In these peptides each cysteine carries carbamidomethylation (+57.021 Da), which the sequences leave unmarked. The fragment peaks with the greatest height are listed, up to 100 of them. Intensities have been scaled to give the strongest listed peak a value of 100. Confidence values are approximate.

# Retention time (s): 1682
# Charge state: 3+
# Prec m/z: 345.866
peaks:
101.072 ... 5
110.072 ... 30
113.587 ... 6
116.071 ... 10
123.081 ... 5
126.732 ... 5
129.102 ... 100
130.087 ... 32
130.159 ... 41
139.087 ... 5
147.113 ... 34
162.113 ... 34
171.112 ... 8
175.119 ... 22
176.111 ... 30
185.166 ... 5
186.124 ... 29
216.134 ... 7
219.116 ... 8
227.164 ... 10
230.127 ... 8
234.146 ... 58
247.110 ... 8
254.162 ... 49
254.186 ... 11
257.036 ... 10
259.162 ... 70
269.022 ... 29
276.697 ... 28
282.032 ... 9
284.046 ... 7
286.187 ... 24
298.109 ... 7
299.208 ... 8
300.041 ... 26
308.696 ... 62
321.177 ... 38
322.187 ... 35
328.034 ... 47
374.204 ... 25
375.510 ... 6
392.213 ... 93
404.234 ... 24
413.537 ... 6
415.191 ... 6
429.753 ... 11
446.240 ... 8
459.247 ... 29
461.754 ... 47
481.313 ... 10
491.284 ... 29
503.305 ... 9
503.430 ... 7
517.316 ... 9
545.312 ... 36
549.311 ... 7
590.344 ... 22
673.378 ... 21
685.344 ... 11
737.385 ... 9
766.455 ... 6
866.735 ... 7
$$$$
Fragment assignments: 129.102 is y_1-H2O, 130.087 is y_1-NH3, 147.113 is y_1, 171.112 is b_2, 216.134 is y_2-H2O, 234.146 is y_2, 299.208 is b_3, 321.177 is y_3, 374.204 is y_4-H2O, 392.213 is y_4, 429.753 is y_9-CH4SO++, 446.240 is b_4, 461.754 is y_9++, 481.313 is b_5-CH4SO, 491.284 is y_5, 517.316 is a_5, 545.312 is b_5, 590.344 is y_6, 737.385 is y_7
Peptide call: LGKM[Oxidation]VVASSK
ID confidence: 99%
Elemental formula: C44H82N12O14S; Share of listed intensity explained: 42%; Backbone bonds with an ion: 9 of 9; Protein's organism: Homo sapiens

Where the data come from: The sample comes from Homo sapiens. Proteolysis was carried out with trypsin. The technique used to fragment the peptides was HCD.